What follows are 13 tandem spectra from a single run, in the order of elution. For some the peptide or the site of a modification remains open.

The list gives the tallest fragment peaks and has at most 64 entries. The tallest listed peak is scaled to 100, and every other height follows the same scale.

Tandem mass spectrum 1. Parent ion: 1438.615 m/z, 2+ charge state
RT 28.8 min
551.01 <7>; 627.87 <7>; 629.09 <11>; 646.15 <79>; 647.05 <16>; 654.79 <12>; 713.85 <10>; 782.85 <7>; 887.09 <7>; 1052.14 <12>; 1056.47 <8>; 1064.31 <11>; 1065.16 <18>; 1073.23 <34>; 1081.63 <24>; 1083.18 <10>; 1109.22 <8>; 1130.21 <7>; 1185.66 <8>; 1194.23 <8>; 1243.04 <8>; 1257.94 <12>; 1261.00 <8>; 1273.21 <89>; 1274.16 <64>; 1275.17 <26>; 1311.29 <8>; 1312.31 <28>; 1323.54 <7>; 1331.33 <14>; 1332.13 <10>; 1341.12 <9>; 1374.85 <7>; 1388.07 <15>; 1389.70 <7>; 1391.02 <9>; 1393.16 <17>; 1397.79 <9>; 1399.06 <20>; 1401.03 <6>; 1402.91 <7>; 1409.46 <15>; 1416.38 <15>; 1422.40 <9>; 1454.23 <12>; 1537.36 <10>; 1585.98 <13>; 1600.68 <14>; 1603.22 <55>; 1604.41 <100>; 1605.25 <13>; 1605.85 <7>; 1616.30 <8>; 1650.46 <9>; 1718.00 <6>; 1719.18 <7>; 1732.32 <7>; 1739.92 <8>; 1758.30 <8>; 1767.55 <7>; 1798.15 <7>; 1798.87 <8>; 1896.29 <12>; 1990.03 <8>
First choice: SQEEQERPSSDYETTGAGYDSAQGQR, probability 0.90
Chemical formula: C115H174N36O51 | Explained intensity: 43% | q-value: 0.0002 | Observed mass: 2875.215 Da | Residues whose order the peaks leave open: S1-Q2, E3-E6, P8-D11, Y12-E13, A17-D20, S21-R26
Ions assigned:
y(6)-NH3 629.09
y(6) 646.15
y(6) isotope 647.05
b(6)-NH3 713.85
b(7) 887.09
y(10) 1052.14
y(20)-H2O(2+) 1064.31
y(20)(2+) 1073.23
y(11) 1109.22
a(10) 1130.21
b(11) 1273.21
b(11) isotope 1274.16
y(13) 1311.29
y(24)(2+) 1331.33
y(14)-H2O 1422.40
a(13) 1537.36
y(15) 1603.22
b(15) 1767.55

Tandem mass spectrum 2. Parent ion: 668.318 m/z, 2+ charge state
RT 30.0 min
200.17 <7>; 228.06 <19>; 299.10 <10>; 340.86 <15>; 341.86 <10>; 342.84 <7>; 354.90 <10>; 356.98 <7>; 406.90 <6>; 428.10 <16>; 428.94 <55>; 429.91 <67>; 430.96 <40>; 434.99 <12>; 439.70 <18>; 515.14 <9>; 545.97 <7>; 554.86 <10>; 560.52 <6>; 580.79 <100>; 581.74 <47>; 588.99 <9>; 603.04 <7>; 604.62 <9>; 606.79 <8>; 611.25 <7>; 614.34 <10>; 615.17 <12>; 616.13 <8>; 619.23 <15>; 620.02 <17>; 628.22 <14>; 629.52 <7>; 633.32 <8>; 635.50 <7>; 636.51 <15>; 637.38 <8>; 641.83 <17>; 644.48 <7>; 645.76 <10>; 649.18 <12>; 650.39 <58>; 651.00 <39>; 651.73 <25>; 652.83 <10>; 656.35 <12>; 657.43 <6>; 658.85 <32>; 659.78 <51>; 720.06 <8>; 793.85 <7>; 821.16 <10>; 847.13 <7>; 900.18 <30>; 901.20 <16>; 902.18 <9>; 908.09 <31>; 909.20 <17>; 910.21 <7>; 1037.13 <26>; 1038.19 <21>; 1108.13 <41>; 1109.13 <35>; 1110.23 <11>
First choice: NLAESTTDEDLK, probability 0.99
Chemical formula: C54H90N14O25 | Explained intensity: 25% | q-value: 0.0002 | Observed mass: 1334.621 Da | Residues whose order the peaks leave open: D8-K12
Ions assigned:
b(2) 228.06
b(3) 299.10
y(3)-H2O 356.98
b(4) 428.10
b(5) 515.14
y(11)(2+) 611.25
y(5) 619.23
parent-H2O(2+) 658.85
y(6) 720.06
y(7) 821.16
y(8) 908.09
y(8) isotope 909.20
y(9) 1037.13
y(9) isotope 1038.19
y(10) 1108.13
y(10) isotope 1109.13

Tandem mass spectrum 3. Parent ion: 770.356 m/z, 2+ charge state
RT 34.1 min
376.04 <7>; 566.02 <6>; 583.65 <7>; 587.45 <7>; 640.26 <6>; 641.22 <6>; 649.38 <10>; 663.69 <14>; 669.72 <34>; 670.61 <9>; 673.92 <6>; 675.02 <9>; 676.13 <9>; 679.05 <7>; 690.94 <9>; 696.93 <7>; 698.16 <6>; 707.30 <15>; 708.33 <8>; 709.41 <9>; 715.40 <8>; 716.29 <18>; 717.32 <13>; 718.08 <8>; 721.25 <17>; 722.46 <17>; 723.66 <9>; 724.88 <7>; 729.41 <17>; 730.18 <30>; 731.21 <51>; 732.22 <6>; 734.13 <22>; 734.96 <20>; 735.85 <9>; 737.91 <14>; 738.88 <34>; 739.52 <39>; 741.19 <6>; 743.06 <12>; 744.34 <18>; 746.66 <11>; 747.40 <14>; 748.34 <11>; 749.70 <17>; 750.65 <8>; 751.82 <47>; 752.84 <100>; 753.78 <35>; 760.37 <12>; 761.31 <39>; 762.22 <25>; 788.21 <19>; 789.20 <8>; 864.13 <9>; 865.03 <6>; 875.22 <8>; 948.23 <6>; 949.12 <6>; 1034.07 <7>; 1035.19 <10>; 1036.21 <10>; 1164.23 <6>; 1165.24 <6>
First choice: M(ox)DLESC(cam)PSGTVISK, probability 0.90
Chemical formula: C62H106N16O25S2 | Explained intensity: 11% | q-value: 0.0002 | Observed mass: 1538.697 Da | Residues whose order the peaks leave open: D2-L3, E4-C6, P7-K14
Ions assigned:
b(3) 376.04
y(6)-NH3 587.45
y(13)(2+) 696.93
b(6)-H2O 734.13
parent-H2O(2+) 761.31
y(8) 788.21
y(8) isotope 789.20

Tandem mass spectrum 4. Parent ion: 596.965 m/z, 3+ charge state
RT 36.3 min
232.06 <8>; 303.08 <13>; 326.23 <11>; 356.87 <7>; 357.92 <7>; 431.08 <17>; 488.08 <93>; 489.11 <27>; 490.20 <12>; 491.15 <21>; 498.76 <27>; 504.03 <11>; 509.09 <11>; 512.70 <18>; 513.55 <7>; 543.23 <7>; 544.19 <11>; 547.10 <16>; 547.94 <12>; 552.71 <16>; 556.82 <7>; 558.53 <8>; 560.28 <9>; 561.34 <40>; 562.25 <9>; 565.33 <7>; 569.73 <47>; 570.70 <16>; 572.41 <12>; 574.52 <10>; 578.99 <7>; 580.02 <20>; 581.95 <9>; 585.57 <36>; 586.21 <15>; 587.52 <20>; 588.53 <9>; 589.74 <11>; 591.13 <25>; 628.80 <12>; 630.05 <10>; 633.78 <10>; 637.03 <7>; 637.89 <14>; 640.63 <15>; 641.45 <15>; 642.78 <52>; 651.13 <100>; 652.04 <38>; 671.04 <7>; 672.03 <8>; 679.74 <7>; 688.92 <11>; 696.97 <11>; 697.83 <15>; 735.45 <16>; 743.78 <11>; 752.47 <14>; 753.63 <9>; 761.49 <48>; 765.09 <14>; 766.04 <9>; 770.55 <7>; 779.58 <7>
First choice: GPIQLTHNYNYGQAGR, probability 0.99
Chemical formula: C78H117N25O24 | Explained intensity: 46% | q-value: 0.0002 | Observed mass: 1787.873 Da | Residues whose order the peaks leave open: G1-I3, Q4-L5, T6-Y9, G15-R16
Ions assigned:
y(2) 232.06
y(3) 303.08
y(4) 431.08
y(5) 488.08
y(5) isotope 489.11
b(5)-H2O 491.15
b(5) 509.09
b(9)(2+) 512.70
b(10)(2+) 569.73
parent-H2O(3+) 591.13
y(11)(2+) 640.63
y(6) 651.13
y(6) isotope 652.04
b(12)(2+) 679.74
b(13)(2+) 743.78
y(13)(2+) 761.49
y(7) 765.09
b(14)(2+) 779.58

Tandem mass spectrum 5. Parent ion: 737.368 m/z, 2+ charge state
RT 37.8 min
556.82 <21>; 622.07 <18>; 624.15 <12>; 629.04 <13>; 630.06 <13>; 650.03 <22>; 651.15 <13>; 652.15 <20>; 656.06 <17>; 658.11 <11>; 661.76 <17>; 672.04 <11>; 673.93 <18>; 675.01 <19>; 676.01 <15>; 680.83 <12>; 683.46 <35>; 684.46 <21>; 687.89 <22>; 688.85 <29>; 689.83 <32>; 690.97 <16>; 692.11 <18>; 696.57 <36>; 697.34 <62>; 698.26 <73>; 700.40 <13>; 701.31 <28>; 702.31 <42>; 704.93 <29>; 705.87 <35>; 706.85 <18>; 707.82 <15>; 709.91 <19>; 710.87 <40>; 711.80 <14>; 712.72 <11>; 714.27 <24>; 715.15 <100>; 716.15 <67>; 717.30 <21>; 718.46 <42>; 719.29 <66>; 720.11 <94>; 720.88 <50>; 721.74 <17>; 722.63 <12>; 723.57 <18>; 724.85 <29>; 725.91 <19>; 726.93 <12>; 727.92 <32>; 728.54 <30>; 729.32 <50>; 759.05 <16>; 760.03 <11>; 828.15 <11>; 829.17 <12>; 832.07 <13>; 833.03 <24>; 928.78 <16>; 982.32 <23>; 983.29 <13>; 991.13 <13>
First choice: SGANDSNLPSALATR, probability 0.60
Observed mass: 1472.721 Da
Ions assigned:
y(7) 715.15
parent-H2O(2+) 728.54

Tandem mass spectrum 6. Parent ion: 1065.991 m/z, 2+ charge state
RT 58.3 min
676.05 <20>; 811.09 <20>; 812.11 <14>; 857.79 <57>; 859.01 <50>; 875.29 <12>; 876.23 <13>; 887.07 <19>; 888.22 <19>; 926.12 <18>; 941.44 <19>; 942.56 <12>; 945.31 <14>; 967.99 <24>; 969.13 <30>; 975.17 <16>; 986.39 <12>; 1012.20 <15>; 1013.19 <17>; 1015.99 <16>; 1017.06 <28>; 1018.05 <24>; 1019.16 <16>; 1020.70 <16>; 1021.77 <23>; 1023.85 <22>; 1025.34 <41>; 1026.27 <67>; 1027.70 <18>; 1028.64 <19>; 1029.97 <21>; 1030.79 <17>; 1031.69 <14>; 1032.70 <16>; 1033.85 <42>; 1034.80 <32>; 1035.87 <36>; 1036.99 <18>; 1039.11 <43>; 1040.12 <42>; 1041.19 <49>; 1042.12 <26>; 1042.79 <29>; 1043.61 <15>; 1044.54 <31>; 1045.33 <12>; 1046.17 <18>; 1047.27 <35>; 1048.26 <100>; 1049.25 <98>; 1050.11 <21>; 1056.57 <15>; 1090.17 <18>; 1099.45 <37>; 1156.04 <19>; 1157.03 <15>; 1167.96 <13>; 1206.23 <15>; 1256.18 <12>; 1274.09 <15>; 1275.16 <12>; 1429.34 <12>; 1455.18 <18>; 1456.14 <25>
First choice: KEFGVDSLVDDDLGSDYEK, probability 0.90
Chemical formula: C92H139N21O37 | Explained intensity: 5% | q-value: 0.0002 | Observed mass: 2129.967 Da | Residues whose order the peaks leave open: K1-D10, D11-K19
Ions assigned:
y(9) 1041.19
y(9) isotope 1042.12

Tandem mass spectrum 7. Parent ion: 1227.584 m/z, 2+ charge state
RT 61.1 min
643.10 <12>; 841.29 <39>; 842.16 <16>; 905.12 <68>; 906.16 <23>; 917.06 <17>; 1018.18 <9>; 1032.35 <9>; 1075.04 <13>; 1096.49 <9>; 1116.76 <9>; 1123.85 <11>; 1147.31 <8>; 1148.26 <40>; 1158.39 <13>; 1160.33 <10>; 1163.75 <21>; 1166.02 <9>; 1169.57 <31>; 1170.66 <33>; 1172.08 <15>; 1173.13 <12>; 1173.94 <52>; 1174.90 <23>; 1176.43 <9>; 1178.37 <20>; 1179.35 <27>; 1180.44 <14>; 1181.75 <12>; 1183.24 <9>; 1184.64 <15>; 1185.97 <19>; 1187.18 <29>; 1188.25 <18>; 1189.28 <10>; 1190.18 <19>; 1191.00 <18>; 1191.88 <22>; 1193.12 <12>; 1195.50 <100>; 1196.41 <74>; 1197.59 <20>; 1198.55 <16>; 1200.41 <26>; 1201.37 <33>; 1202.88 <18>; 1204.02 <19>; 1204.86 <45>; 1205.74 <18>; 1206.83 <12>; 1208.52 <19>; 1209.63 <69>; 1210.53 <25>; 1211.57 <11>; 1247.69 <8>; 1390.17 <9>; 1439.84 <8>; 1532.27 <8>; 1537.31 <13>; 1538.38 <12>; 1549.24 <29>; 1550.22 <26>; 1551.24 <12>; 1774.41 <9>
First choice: DKFPEANDFGSEVIPGATSIGM(ox)R, probability 0.90
Chemical formula: C106H164N28O37S | Explained intensity: 8% | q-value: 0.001 | Observed mass: 2453.153 Da | Residues whose order the peaks leave open: D1-S11, E12-I14, P15-R23
Ions assigned:
y(9) 905.12
y(9) isotope 906.16
b(11) 1208.52

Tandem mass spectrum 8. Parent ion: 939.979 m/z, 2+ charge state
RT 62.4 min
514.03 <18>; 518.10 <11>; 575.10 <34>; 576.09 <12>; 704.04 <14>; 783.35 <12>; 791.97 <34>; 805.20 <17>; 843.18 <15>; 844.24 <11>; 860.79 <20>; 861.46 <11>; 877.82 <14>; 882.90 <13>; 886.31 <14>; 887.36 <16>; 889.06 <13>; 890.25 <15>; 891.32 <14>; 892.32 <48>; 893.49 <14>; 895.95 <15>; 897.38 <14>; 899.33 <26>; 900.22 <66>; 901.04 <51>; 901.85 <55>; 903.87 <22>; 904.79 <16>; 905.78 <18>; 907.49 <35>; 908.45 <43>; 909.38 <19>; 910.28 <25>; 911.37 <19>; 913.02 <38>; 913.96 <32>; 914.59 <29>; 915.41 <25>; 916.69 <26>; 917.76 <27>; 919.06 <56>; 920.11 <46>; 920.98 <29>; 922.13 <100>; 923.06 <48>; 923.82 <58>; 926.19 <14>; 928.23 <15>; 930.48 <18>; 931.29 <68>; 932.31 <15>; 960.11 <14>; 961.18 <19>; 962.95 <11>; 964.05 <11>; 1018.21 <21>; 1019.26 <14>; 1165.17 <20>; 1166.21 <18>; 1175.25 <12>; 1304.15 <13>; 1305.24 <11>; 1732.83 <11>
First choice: TVEALAEFVNTEGGTNVK, probability 0.99
Chemical formula: C81H131N21O30 | Explained intensity: 17% | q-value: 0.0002 | Observed mass: 1877.943 Da | Residues whose order the peaks leave open: T1-L5, A6-E7, G14-K18
Ions assigned:
b(5) 514.03
y(5) 518.10
y(6) 575.10
y(6) isotope 576.09
y(7) 704.04
y(8) 805.20
b(8)-H2O 843.18
y(9) 919.06
b(9) 960.11
y(10) 1018.21
y(10) isotope 1019.26
y(11) 1165.17
y(11) isotope 1166.21
b(11) 1175.25

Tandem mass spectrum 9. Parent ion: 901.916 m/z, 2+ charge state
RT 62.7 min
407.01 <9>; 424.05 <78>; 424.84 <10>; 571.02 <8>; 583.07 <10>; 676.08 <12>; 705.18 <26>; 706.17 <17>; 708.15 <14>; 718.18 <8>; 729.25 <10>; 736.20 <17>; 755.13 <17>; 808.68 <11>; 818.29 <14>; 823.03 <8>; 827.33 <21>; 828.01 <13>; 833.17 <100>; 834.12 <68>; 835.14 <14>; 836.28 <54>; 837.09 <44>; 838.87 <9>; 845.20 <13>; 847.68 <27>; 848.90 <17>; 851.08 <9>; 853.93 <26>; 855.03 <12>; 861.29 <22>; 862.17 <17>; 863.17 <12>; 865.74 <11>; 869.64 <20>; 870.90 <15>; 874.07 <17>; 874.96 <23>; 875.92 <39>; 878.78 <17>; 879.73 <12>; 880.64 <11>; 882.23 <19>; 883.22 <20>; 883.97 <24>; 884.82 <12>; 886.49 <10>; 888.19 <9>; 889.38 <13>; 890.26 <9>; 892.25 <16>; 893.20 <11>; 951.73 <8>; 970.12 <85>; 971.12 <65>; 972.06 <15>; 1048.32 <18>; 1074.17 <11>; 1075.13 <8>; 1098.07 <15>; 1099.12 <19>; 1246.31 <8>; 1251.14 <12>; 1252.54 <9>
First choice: LHPDLEQPGSGDFDYI, probability 0.90
Chemical formula: C81H115N19O28 | Explained intensity: 34% | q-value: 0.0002 | Observed mass: 1801.817 Da | Residues whose order the peaks leave open: H2-E6, P8-S10, G11-D12, F13-I16
Ions assigned:
b(6) 705.18
y(6) 729.25
b(7) 833.17
b(7) isotope 834.12
b(15)(2+) or y(15)-H2O(2+) 836.28
y(15)(2+) 845.20
y(9) 970.12
y(9) isotope 971.12
b(10) 1074.17
b(10) isotope 1075.13
b(12) 1246.31

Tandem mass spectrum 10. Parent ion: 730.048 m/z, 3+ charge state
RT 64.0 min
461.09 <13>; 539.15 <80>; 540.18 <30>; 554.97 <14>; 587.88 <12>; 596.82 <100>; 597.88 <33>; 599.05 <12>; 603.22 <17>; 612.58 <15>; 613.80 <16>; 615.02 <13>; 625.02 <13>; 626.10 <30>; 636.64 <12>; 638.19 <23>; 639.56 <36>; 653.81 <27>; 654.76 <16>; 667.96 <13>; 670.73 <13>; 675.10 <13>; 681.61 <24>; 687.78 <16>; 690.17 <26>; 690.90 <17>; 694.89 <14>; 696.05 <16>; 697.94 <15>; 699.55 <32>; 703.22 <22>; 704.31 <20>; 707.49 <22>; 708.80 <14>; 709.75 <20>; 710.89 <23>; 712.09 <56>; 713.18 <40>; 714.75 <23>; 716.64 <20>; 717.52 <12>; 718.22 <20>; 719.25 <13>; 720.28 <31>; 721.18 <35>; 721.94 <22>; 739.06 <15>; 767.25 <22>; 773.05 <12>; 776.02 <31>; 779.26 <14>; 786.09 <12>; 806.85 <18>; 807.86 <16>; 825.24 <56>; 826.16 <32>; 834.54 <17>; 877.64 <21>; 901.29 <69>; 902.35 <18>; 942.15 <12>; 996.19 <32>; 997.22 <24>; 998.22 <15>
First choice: AVEYLYSGIPEQAEVPPVAR, probability 0.90
Chemical formula: C100H154N24O31 | Explained intensity: 32% | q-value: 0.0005 | Observed mass: 2187.122 Da | Residues whose order the peaks leave open: A1-L5, G8-I9, P10-A13, P16-R20
Ions assigned:
y(5) 539.15
y(5) isotope 540.18
y(11)(2+) 596.82
y(6) 638.19
y(13)(2+) 681.61
b(6)-H2O 721.18
b(6) 739.06
y(7) 767.25
b(14)(2+) 776.02
y(15)(2+) 806.85
b(15)(2+) 825.24
b(9) 996.19
b(9) isotope 997.22

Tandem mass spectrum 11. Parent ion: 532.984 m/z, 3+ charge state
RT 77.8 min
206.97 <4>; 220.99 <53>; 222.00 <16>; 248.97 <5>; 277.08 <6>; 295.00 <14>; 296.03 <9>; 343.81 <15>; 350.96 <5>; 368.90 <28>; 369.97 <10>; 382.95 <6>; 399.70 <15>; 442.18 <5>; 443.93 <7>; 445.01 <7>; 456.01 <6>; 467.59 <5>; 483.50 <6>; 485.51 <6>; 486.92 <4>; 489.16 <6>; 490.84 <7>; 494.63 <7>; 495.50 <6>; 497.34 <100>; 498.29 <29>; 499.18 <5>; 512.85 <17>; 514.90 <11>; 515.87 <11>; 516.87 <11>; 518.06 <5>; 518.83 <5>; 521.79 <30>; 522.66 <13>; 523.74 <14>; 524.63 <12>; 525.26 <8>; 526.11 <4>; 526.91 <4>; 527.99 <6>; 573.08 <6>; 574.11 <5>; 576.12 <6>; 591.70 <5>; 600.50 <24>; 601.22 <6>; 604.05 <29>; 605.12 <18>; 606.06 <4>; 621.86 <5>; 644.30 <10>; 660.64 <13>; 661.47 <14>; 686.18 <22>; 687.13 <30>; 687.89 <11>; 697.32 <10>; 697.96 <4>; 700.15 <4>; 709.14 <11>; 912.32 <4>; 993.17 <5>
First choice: LYEVVPPILQQLGK, probability 0.90
Chemical formula: C76H125N17O20 | Explained intensity: 23% | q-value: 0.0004 | Observed mass: 1595.930 Da | Residues whose order the peaks leave open: L1-Y2, E3-V5, Q10-L12, G13-K14
Ions assigned:
b(2) 277.08
y(6)(2+) 343.81
b(7)(2+) 399.70
y(9)(2+) 497.34
b(9)(2+) 512.85
y(6) 686.18
b(12)(2+) 697.32

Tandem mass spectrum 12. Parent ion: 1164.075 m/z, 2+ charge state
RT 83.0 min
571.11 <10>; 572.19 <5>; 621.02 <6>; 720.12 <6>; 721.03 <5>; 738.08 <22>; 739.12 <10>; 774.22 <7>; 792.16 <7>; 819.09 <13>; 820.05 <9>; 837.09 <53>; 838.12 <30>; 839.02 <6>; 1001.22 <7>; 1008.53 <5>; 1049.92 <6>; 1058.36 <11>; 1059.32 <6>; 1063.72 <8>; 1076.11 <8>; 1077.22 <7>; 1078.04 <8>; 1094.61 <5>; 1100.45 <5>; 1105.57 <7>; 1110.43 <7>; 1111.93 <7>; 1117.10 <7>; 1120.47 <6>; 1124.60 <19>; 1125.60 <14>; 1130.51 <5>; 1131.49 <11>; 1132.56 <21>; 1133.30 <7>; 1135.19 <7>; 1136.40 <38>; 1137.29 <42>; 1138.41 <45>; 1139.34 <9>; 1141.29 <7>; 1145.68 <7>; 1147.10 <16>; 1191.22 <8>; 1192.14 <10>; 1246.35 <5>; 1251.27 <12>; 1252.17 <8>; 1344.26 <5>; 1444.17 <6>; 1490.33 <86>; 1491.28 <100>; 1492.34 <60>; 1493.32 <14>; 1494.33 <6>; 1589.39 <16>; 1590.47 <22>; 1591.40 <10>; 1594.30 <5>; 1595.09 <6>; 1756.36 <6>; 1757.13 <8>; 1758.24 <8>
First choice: SGAM(ox)EFVVPAADPSSFFPISVR, probability 0.90
Chemical formula: C106H159N25O32S | Explained intensity: 48% | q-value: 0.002 | Observed mass: 2326.135 Da | Residues whose order the peaks leave open: G2-V7, P9-A11, P13-F17, P18-R22
Ions assigned:
y(5) 571.11
b(6)-H2O 621.02
b(7)-H2O 720.12
b(7) 738.08
b(7) isotope 739.12
b(8)-H2O 819.09
b(8)-H2O isotope 820.05
b(8) 837.09
b(8) isotope 838.12
b(11)-H2O 1058.36
b(11)-H2O isotope 1059.32
b(11) 1076.11
y(21)(2+) 1120.47
y(10) 1136.40
b(12) 1191.22
y(11) 1251.27
y(11) isotope 1252.17
y(14) 1490.33
y(14) isotope 1491.28
y(15) 1589.39

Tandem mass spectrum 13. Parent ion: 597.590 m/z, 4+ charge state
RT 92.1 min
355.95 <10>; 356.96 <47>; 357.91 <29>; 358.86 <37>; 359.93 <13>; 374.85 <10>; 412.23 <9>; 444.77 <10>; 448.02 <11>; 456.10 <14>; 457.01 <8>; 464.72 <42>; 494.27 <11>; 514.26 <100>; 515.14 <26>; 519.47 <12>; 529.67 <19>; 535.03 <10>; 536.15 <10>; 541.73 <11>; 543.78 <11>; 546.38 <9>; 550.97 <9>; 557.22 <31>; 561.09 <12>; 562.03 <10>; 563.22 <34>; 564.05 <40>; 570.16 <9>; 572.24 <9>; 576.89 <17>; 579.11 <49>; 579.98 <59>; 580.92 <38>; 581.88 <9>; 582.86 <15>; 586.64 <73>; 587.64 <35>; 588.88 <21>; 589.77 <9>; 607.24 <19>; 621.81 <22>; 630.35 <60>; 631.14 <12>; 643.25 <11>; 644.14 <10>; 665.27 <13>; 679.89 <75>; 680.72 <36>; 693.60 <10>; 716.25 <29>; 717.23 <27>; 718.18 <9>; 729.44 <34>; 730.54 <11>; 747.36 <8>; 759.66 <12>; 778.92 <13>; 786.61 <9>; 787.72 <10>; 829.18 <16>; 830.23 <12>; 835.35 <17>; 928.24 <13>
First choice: (pyro)-QNTIVFLETGSGKTLIAVMLLR, probability 0.90
Chemical formula: C108H183N27O31S | Explained intensity: 14% | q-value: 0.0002 | Observed mass: 2386.331 Da | Residues whose order the peaks leave open: Q1-R22
Ions assigned:
y(4)-H2O 514.26
y(4)-H2O isotope 515.14
y(13)(2+) or b(13)(2+) 679.89

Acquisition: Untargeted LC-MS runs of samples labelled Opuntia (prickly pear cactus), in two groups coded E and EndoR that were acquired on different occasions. The protease here was trypsin. Precursor fragmentation: CID. Low-resolution MS/MS; allow 0.5 m/z on fragment masses.